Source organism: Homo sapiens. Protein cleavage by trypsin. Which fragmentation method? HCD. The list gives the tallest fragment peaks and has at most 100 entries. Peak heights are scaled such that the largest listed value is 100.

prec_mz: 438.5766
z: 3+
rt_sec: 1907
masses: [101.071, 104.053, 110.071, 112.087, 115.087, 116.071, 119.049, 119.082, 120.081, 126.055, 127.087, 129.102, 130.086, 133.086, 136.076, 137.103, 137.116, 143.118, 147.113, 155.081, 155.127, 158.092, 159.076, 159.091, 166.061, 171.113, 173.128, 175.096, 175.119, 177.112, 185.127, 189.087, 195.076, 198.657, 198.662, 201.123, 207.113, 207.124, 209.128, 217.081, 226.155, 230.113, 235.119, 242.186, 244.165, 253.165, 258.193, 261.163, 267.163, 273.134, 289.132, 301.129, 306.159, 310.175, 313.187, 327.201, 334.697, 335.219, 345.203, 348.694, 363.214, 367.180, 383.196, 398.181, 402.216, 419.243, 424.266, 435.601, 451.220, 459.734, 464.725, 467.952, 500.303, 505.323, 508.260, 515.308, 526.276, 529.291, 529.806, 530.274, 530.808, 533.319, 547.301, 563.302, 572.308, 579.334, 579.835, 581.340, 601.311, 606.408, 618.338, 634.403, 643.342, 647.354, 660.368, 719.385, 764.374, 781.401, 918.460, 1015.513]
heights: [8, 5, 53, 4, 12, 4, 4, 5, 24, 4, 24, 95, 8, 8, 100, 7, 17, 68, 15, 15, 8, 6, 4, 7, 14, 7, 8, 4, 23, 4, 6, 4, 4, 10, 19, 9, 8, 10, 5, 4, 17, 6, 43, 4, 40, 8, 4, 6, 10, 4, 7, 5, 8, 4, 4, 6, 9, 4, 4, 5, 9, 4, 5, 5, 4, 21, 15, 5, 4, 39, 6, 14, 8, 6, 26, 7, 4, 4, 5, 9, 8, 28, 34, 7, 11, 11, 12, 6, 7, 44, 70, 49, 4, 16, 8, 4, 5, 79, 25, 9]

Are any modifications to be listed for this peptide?
No, none.

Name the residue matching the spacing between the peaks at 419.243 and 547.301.
Peak-to-peak difference 128.058; matches glutamine (Q), residue mass 128.059.

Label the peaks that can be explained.
175.12	y1
306.16	y2
419.24	y3
547.30	y4
618.34	y5
781.40	y6
918.46	y7
459.73	y7(2+)
1015.51	y8
508.26	y8(2+)
572.31	y9(2+)
171.11	b2
533.32	b5
267.16	b5(2+)
348.69	b6(2+)
158.09	y1-17
289.13	y2-17
402.22	y3-17
529.29	y4-18
530.27	y4-17
601.31	y5-17
764.37	y6-17
451.22	y7-17(2+)
515.31	b5-18
143.12	a2
505.32	a5
207.12	internal PH-28
226.16	internal KP
235.12	internal PH
242.19	internal LK
273.13	internal HY-28
301.13	internal HY
313.19	internal AQL
363.21	internal KPH
398.18	internal PHY
526.28	internal KPHY
101.07	imm(Q)
104.05	imm(M)
110.07	imm(H)
112.09	imm(R-17)
136.08	imm(Y)

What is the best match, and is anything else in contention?
1) GLKPHYAQLMR, 0.99